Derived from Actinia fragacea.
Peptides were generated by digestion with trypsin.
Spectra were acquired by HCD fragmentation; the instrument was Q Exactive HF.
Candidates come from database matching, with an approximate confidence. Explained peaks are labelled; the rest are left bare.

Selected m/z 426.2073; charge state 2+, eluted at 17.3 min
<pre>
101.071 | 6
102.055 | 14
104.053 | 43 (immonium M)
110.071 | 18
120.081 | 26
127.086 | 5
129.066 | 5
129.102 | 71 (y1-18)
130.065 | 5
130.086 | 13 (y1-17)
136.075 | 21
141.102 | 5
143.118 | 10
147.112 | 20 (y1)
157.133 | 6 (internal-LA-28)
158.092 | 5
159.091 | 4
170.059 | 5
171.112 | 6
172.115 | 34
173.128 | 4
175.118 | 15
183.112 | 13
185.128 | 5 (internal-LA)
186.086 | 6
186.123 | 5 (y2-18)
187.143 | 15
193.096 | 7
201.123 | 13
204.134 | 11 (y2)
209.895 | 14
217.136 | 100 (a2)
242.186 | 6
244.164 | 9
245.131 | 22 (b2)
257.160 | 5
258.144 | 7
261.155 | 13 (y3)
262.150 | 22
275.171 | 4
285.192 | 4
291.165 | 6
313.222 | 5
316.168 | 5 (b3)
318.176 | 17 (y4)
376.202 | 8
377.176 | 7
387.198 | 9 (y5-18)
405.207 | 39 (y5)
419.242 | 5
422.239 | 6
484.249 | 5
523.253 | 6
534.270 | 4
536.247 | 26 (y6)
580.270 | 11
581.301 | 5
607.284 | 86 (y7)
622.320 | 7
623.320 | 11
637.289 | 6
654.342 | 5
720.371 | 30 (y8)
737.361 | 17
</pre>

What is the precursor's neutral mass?
A neutral mass of 850.400 Da follows from (m/z − 1.00728) × 2.

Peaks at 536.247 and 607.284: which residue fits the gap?
They sit 71.037 apart, and that matches alanine (A) (residue mass 71.037).

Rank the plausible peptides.
MLAMSGGGK (confidence 0.99)

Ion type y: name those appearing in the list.
y1, y2, y3, y4, y5, y6, y7 and y8.

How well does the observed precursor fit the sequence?
The calculated value is m/z 426.2093, and the resulting error is -4.7 ppm.

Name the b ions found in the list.
b2 and b3.

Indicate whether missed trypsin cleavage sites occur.
The peptide contains none.